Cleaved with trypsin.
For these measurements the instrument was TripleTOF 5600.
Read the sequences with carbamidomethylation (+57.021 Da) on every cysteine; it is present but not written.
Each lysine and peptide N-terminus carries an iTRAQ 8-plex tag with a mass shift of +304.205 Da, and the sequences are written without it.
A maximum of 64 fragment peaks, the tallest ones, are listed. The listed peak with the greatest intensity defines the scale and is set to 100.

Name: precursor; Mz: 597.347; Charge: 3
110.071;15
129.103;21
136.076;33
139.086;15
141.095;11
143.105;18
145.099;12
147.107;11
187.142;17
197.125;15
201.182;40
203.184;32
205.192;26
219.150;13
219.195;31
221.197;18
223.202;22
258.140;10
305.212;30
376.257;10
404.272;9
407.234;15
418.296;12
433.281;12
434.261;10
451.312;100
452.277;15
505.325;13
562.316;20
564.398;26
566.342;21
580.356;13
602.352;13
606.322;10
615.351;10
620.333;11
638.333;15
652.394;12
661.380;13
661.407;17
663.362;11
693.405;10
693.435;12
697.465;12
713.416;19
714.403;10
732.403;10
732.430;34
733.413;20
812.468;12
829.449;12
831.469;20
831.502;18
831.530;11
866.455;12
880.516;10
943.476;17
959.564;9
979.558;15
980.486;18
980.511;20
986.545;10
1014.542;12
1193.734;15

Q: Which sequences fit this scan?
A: QEVAVFVFDK, probability 0.99

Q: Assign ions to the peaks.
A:
y1: 451.312
y2: 566.342
y3: 713.416
y4: 812.468
y5: 959.564
b2: 562.316
b3: 661.380
b4: 732.430
b5: 831.502
b4-H2O: 714.403
whole tag: 305.212